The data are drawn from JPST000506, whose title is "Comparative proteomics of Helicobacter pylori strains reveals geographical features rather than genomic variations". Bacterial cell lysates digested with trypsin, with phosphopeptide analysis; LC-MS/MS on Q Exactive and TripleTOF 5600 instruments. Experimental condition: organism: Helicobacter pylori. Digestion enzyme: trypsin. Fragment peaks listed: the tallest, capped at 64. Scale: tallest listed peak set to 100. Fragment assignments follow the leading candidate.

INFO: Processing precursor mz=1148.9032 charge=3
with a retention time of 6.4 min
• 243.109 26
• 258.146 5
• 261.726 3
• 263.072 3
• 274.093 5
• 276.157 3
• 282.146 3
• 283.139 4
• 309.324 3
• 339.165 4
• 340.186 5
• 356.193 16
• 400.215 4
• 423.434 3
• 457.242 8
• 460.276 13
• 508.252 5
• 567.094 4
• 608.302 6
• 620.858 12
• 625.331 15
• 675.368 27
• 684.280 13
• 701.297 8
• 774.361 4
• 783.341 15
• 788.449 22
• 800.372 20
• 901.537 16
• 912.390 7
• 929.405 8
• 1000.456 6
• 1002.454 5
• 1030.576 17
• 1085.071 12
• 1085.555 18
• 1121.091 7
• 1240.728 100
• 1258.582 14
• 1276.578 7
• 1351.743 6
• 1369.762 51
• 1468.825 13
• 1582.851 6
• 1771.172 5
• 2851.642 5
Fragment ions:
y11: 1240.728
y12: 1369.762
y6: 675.368
b2: 243.109
y7: 788.449
y9: 1030.576
y8: 901.537
b3: 356.193
b6-H2O: 625.331
b13-H2O: 1258.582
y13: 1468.825
y4: 460.276
y11++: 620.858
y19++: 1085.071
b4: 457.242
int(PNFNNN): 701.297
b13: 1276.578
y14: 1582.851
y12-H2O: 1351.743
int(EPL): 340.186
y2-H2O: 258.146
int(APN): 283.139
b3-NH3: 339.165
y2: 276.157
Best match: NQLTSVGDEGGFAPNFNNNVEPLEIISQAIEK - 90%
Molecular formula: C150H234N40O53 | Intensity explained: 73% | Species: Helicobacter pylori